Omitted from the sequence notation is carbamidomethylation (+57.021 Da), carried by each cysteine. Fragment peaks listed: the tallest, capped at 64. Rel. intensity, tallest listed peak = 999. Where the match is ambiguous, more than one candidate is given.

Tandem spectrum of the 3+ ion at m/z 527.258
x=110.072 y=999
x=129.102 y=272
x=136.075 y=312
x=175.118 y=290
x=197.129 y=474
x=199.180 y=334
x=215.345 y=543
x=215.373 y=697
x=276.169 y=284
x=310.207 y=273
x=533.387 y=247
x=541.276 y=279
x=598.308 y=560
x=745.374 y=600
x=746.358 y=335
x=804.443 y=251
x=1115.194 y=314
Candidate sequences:
  [Gln->pyro-Glu]-QLLDSGTHFGHQTR [probable, 90%]
Modifications: cyclisation to pyroglutamate on the N-terminus
Monoisotopic mass: 1578.7539 Da
Explained intensity: 53%
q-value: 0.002
Residues whose order the peaks leave open: Q1-H8, H11-Q12
Ion assignments: immonium H at 110.072, y1 at 175.118, a2 at 197.129, y2 at 276.169, a3 at 310.207, y4 at 541.276, y5 at 598.308, y6 at 745.374

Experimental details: Species sampled: Mycobacterium tuberculosis. Conditions of this sample: material: cells; medium: Middlebrook 7H9 with OADC; extract: whole-cell lysate, in-gel trypsin digest. Proteolysis was carried out with trypsin. What were the spectra measured on? Q Exactive.